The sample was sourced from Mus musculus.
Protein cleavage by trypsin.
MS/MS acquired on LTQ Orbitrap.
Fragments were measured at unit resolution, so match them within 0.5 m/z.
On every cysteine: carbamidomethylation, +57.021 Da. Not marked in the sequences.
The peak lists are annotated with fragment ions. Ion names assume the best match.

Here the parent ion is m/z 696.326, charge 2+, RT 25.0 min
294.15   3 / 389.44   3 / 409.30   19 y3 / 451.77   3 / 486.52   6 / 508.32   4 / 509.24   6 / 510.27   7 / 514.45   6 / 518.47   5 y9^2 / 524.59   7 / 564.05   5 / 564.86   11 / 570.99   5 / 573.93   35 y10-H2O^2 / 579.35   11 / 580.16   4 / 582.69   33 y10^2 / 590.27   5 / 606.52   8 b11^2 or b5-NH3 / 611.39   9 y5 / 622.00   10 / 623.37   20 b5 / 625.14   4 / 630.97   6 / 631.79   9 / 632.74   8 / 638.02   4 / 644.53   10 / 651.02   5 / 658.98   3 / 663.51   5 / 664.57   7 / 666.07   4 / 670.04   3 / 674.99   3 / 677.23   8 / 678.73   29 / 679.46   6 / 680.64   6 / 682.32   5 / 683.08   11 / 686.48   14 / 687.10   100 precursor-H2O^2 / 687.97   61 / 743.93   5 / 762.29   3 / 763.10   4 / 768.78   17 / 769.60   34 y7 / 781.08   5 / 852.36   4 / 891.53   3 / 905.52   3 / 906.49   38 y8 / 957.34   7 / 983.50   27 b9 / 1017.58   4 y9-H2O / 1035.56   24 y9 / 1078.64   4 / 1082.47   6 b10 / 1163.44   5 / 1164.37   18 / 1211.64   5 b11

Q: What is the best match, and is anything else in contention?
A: NIEEHASSDVER(+6) - 0.99